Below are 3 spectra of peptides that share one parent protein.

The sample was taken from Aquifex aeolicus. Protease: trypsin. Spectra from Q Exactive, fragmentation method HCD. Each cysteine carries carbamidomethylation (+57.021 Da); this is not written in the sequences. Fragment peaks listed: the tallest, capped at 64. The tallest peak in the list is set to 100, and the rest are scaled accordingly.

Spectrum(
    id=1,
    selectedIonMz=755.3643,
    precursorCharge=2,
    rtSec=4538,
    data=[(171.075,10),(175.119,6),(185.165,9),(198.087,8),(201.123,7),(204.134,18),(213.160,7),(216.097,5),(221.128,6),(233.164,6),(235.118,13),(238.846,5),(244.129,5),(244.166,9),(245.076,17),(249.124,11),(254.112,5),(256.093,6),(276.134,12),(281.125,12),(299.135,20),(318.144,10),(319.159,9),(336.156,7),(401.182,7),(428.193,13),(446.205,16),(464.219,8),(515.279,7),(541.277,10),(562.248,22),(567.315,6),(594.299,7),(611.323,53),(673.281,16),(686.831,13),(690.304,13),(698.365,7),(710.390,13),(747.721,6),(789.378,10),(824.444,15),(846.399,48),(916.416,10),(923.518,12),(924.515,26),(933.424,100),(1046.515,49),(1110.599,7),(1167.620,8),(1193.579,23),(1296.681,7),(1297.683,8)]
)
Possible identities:
- GASTFISGVQNEDGK (99%)
Peak assignments:
204.134 → y2
319.159 → y3
562.248 → y5
690.304 → y6
789.378 → y7
846.399 → y8
933.424 → y9
1046.515 → y10
1193.579 → y11
216.097 → b3
464.219 → b5
673.281 → y6-NH3
916.416 → y9-NH3
198.087 → b3-H2O
299.135 → b4-H2O
446.205 → b5-H2O
201.123 → IS internal
221.128 → TF-CO internal
244.129 → SGV internal
245.076 → ED internal
249.124 → TF internal
318.144 → STF-H2O internal
336.156 → STF internal

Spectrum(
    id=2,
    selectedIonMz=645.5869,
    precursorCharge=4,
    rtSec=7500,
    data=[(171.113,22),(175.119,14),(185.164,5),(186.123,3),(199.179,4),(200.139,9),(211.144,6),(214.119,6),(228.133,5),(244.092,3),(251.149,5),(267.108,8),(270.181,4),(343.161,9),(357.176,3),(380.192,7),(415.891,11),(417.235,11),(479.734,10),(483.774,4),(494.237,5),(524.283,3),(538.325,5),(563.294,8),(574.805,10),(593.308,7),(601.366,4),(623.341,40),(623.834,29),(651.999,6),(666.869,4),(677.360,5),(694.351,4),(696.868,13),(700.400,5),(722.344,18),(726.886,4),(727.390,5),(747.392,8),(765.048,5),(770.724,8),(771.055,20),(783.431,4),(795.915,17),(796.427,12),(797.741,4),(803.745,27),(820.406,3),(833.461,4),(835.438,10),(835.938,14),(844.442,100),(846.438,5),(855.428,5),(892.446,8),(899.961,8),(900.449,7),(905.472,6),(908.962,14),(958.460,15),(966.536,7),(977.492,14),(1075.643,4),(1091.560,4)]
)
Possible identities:
- GIVNELHEPPTFPTVDRPYLER (99%)
Peak assignments:
175.119 → y1
677.360 → y5
833.461 → y6
417.235 → y6++
524.283 → y8++
574.805 → y9++
415.891 → y10+++
696.868 → y11++
747.392 → y12++
795.915 → y13++
844.442 → y14++
563.294 → y14+++
908.962 → y15++
977.492 → y16++
651.999 → y16+++
770.724 → y19+++
803.745 → y20+++
171.113 → b2
270.181 → b3
892.446 → b8
835.438 → y14-H2O++
835.938 → y14-NH3++
899.961 → y15-H2O++
900.449 → y15-NH3++
186.123 → VN-CO internal
214.119 → VN internal
244.092 → NE internal
251.149 → LH internal
267.108 → HE internal
343.161 → VNE internal
357.176 → NEL internal
380.192 → ELH internal
494.237 → NELH internal
771.055 → y19+++ isotope

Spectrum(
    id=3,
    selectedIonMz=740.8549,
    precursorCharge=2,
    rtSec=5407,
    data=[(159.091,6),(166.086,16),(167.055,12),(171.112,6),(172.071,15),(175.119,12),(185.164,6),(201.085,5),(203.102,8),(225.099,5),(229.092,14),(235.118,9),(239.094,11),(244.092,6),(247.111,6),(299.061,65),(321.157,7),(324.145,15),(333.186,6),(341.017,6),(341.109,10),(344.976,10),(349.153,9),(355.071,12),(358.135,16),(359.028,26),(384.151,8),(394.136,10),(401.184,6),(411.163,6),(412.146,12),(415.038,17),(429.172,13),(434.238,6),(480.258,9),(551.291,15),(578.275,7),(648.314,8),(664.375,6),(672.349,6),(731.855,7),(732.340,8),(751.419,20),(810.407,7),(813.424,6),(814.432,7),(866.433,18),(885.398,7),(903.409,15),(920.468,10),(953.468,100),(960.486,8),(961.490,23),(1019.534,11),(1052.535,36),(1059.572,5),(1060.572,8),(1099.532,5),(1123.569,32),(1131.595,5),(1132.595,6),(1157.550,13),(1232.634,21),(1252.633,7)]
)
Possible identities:
- NGGEAVSDSLAFTGR (99%)
Peak assignments:
175.119 → y1
333.186 → y3
480.258 → y4
551.291 → y5
664.375 → y6
751.419 → y7
866.433 → y8
953.468 → y9
1052.535 → y10
1123.569 → y11
1252.633 → y12
172.071 → b2
229.092 → b3
358.135 → b4
429.172 → b5
341.109 → b4-NH3
411.163 → b5-H2O
412.146 → b5-NH3
731.855 → prec-H2O++
732.340 → prec-NH3++
171.112 → AV internal
201.085 → EA internal
244.092 → GGE internal

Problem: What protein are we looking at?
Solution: Uncharacterized protein aq_1259 (aq_1259, O67300).

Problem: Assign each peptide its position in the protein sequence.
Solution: GIVNELHEPPTFPTVDRPYLER (177-198), NGGEAVSDSLAFTGR (248-262), GASTFISGVQNEDGK (274-288).

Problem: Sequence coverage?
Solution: Coverage = 52/436 residues = 12%.